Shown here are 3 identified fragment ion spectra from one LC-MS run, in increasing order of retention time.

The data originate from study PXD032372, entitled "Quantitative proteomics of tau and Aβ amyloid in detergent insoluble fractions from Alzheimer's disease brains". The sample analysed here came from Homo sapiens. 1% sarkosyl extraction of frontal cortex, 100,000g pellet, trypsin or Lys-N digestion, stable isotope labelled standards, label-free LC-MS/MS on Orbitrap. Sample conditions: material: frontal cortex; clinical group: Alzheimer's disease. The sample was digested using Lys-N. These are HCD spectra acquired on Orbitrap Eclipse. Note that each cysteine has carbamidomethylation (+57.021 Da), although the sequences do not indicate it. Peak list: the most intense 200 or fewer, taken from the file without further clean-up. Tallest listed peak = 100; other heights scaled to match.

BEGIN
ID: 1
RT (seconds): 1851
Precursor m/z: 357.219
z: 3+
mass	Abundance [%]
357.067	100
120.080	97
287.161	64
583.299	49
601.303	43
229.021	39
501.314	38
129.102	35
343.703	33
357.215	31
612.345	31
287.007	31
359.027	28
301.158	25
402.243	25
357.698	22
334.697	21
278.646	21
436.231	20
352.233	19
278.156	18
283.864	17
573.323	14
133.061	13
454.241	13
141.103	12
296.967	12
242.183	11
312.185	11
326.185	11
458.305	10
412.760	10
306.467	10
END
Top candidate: KLQAQVRIGG [0.99]
Calculated monoisotopic mass: 1068.6404 Da
Bond coverage: 5 of 9
Measured neutral mass: 1068.635 Da
Peak identities: y5 501.314, y6-NH3 612.345, y4 402.243, b3-H2O 352.233, y2 133.061, b2 242.183, b7^2 412.760

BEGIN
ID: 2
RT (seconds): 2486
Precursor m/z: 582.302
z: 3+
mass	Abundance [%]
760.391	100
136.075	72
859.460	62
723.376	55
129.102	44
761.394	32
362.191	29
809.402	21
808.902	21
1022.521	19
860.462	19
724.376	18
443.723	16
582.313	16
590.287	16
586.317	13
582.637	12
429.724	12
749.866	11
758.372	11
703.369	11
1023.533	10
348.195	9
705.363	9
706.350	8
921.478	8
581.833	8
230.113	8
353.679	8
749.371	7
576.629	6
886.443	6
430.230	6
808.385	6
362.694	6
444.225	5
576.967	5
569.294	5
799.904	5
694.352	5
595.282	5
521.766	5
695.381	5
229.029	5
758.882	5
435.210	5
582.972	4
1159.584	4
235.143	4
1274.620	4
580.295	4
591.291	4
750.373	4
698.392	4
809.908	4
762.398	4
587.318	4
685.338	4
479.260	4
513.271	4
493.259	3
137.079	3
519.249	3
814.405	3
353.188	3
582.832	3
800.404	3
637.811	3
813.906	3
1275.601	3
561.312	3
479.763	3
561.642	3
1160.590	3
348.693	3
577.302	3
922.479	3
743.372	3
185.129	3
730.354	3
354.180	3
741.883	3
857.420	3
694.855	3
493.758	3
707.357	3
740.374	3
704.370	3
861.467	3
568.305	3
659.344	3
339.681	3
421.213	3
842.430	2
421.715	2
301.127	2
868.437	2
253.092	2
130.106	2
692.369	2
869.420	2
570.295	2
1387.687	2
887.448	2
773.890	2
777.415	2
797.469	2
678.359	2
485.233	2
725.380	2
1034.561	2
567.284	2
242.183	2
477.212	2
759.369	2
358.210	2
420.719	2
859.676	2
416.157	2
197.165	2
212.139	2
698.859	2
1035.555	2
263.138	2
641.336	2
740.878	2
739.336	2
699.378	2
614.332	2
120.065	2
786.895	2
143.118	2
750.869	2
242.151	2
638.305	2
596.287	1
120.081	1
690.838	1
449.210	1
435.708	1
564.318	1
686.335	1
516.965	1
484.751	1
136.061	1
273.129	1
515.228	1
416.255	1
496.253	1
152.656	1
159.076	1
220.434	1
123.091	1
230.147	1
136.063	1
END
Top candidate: KTQIDHYVGIARDQT [0.99]
Calculated monoisotopic mass: 1743.8904 Da
Bond coverage: 12 of 14
Measured neutral mass: 1743.884 Da
Peak identities: y7 760.391, imm Y 136.075, y8 859.460, b6 723.376, y7 13C 761.394, b6^2 362.191, y14^2 13C 809.402, y14^2 808.902, y9 1022.521, y8 13C 860.462, b6 13C 724.376, b7^2 443.723, y5 590.287, b5 586.317, y13-NH3^2 749.866, y13^2 758.372, y6 703.369, y9 13C 1023.533, b6-H2O 705.363, b6-NH3 706.350, y2-H2O 230.113, b6-NH3^2 353.679, y13-H2O^2 749.371, precursor-NH3^3 576.629, b7 886.443, b6^2 13C 362.694, b7^2 13C 444.225, precursor-NH3^3 13C 576.967, b5-NH3 569.294, y14-H2O^2 799.904, y12^2 694.352, b9^2 521.766, a6 695.381, b7-NH3^2 435.210, y10 1159.584, int(YV-CO) 235.143, y11 1274.620, y10^2 580.295, y5 13C 591.291, y13-NH3^2 13C 750.373, y14^2 13C2 809.908, y7 13C2 762.398, b5 13C 587.318, y12-H2O^2 685.338, b8^2 493.259, imm Y 13C 137.079, y4 519.249, b6-H2O^2 353.188, y14-H2O^2 13C 800.404, y11^2 637.811, y10 13C 1160.590, precursor-NH3^3 13C2 577.302, y7-NH3 743.372, int(IA) 185.129, b6-NH3^2 13C 354.180, y12^2 13C 694.855, b8^2 13C 493.758, b6-NH3 13C 707.357, y6 13C 704.370, y8 13C2 861.467, b5-H2O 568.305, y8-NH3 842.430, int(HY) 301.127, b7-H2O 868.437, int(DH) 253.092, b7-NH3 869.420, b5-NH3 13C 570.295, y12 1387.687, b7 13C 887.448, b6 13C2 725.380, b3 358.210, int(DHY) 416.157, b2-H2O 212.139, int(YV) 263.138, y1 120.065, y13-NH3^2 13C2 750.869, int(QI) 242.151, b7-NH3^2 13C 435.708, b8-NH3^2 484.751, b2 230.147

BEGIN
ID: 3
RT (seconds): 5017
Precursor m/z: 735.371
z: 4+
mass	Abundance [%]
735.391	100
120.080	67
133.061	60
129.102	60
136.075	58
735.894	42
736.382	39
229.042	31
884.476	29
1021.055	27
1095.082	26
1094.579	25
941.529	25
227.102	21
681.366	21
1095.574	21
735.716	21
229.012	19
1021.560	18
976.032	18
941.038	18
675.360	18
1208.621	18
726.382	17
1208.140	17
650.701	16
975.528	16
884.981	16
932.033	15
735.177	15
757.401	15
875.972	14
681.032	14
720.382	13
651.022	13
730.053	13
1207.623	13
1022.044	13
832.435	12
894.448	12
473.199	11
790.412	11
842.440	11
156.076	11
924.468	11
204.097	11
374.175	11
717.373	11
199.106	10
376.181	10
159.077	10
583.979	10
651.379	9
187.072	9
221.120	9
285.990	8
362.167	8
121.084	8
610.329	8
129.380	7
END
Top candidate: KKDLFEEKITHSPLTICFPEYTGAN [0.90]
Calculated monoisotopic mass: 2937.4582 Da
Bond coverage: 8 of 24
Measured neutral mass: 2937.455 Da
Peak identities: imm F 120.080, y1 133.061, b2^2 129.102, imm Y 136.075, b15^2 884.476, b18^2 13C 1095.082, b18^2 1094.579, int(PE) 227.102, b17^3 13C 681.366, b18^2 13C2 1095.574, b15^2 13C 884.981, b15-NH3^2 875.972, b17^3 681.032, b12-NH3^2 720.382, b18^3 730.053, b20^2 1207.623, y2 204.097, int(PE-CO) 199.106, int(TG) 159.077, y2-NH3 187.072, y4 362.167, imm F 13C 121.084